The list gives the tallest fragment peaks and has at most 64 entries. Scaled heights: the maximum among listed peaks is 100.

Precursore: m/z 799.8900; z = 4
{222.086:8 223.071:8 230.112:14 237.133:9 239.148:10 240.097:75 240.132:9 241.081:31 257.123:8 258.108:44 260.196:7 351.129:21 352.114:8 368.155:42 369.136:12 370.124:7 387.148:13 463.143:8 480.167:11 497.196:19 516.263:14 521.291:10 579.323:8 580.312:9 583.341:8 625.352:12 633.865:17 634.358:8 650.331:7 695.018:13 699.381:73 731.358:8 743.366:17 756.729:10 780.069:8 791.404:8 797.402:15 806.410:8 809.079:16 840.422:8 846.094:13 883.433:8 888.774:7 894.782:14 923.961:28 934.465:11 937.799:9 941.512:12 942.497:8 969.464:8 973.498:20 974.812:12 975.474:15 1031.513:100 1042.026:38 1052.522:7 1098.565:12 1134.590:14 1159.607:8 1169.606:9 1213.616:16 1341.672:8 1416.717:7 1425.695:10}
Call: EQQEEQSAAIHVSETLEQKPHFESSTVK 0.99
Mods: none
Chemical formula: C136H214N38O51
Theoretical neutral mass: 3195.5320 Da
Intensity explained: 60%
Bonds covered: 16 of 27
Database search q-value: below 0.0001
Precursor neutral mass: 3195.531 Da
Ion assignments:
{222.086:8(none) 223.071:8(none) 230.112:14(a2+) 237.133:9(internal HV) 239.148:10(none) 240.097:75(b2-H2O+) 240.132:9(none) 241.081:31(b2-NH3+) 257.123:8(internal QQ) 258.108:44(b2+) 260.196:7(none) 351.129:21(none) 352.114:8(none) 368.155:42(b3-H2O+) 369.136:12(b3-NH3+) 370.124:7(none) 387.148:13(internal QEE) 463.143:8(none) 480.167:11(none) 497.196:19(b4-H2O+) 516.263:14(y9++) 521.291:10(y5+) 579.323:8(none) 580.312:9(y10++) 583.341:8(none) 625.352:12(none) 633.865:17(none) 634.358:8(none) 650.331:7(y6+) 695.018:13(y18+++) 699.381:73(none) 731.358:8(none) 743.366:17(none) 756.729:10(none) 780.069:8(y21+++) 791.404:8(none) 797.402:15(y7+) 806.410:8(none) 809.079:16(y22+++) 840.422:8(none) 846.094:13(none) 883.433:8(none) 888.774:7(none) 894.782:14(y24+++) 923.961:28(y16++) 934.465:11(y8+) 937.799:9(y25+++) 941.512:12(none) 942.497:8(none) 969.464:8(none) 973.498:20(y17++) 974.812:12(none) 975.474:15(none) 1031.513:100(y9+) 1042.026:38(y18++) 1052.522:7(none) 1098.565:12(y19++) 1134.590:14(none) 1159.607:8(y10+) 1169.606:9(y21++) 1213.616:16(none) 1341.672:8(y24++) 1416.717:7(y12+) 1425.695:10(none)}

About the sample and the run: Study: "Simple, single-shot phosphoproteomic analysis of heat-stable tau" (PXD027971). Species listed for the study: Macaca mulatta and Rattus norvegicus. Sample conditions: material: dorsolateral prefrontal cortex; time: 25.3 years of age; age group: aged; extract: heat-stable fraction, total lysate (unenriched). Enzymatic digestion was performed using trypsin. The spectra were recorded on Q Exactive.